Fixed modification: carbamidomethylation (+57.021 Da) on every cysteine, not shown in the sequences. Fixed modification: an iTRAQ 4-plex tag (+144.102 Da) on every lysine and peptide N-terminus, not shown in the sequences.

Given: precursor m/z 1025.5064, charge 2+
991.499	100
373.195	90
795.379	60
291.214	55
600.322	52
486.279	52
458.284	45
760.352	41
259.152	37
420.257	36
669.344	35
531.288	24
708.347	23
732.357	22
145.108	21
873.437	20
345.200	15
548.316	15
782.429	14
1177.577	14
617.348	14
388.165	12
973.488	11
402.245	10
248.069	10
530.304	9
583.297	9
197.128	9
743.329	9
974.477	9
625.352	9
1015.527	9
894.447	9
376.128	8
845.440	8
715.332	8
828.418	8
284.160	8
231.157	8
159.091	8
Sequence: NNINCLWPVSCQEK, probability 99%
Chemical formula: C82[13C]6H140N24[15N]2O26S2
Calculated mass: 2049.0016 Da
Precursor error: -1.6 ppm
Explained intensity: 90%
Backbone bonds with an ion: 13 of 13
Protein match: Lymphocyte antigen 6E (Ly6e, Q64253)
Protein's organism: Mus musculus
Stretches of unproven order: none
Peak annotations:
991.499  y7
373.195  b2
795.379  y5
291.214  y1
600.322  b4
486.279  b3
458.284  a3
760.352  b5
259.152  b1
420.257  y2
531.288  y3-NH3
708.347  y4
732.357  a5
145.108  tag ion
873.437  b6
345.200  a2
548.316  y3
1177.577  y8
388.165  internal INC
973.488  y7-H2O
402.245  y2-H2O
248.069  internal SC
530.304  y3-H2O
583.297  b4-NH3
197.128  internal PV
743.329  b5-NH3
974.477  y7-NH3
894.447  y6
376.128  internal SCQ
845.440  a6
284.160  internal PVS
231.157  a1
159.091  immonium W

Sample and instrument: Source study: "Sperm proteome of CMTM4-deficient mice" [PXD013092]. Organism: Mus musculus. The sample: material: sperm; itraq mix: Cmtm4 knockout and wild type. Proteolytic enzyme: trypsin. Instrument of acquisition: Q Exactive.